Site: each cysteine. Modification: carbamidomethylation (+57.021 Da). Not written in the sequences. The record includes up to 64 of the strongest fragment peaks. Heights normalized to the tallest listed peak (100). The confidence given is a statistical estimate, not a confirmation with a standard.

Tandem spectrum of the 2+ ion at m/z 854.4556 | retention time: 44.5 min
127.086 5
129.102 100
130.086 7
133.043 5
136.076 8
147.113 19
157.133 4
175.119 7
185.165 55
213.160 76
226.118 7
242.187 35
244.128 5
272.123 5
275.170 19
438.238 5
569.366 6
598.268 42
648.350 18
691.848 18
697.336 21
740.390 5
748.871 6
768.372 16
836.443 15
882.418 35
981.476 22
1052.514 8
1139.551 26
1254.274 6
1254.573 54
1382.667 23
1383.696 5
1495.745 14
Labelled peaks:
147.11	y1 +K
275.17	y3 +GA
438.24	y4 +Y
598.27	y5 +C
697.34	y6 +V
768.37	y7 +A
882.42	y8 +N
981.48	y9 +V
1052.51	y10 +A
1139.55	y11 +S
1254.57	y12 +D
1382.67	y13 +K
691.85	y13++
1495.75	y14 +I
213.16	b2 +IV
569.37	b5 +IKD
129.10	y1-H2O
130.09	y1-NH3
185.17	a2
242.19	internal IK
244.13	internal KD
133.04	immonium C(cam)
136.08	immonium Y
Proposed sequence: IVIKDSAVNAVCYGAK - 99%
Mods: only the fixed ones; Monoisotopic mass: 1706.9025 Da; Precursor error: -3.4 ppm; Explained intensity: 88%; Bond coverage: 13 of 15; Protein: Uncharacterized protein (DPMN_134783, A0A9D4JF71); Species: Dreissena polymorpha; Measured neutral mass: 1706.897 Da; Order not shown by the fragments: I1-V2, G14-A15

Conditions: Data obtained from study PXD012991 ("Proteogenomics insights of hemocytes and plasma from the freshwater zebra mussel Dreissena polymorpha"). Derived from Dreissena polymorpha. The proteins underwent trypsin digestion. Spectra were acquired on Q Exactive.